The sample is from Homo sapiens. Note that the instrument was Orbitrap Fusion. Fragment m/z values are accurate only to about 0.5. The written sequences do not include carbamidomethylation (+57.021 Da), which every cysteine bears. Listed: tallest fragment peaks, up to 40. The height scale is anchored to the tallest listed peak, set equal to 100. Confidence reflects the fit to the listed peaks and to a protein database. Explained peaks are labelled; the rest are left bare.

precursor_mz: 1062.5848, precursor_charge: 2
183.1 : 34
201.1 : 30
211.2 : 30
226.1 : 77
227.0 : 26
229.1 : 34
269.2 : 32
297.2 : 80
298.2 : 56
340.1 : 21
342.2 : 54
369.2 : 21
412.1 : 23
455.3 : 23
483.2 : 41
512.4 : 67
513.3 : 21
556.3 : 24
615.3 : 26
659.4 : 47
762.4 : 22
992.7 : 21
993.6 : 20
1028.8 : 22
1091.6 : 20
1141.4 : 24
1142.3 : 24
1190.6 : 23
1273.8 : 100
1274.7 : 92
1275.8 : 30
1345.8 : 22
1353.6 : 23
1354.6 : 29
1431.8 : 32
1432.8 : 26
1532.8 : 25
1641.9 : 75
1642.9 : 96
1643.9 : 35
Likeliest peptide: no reliable match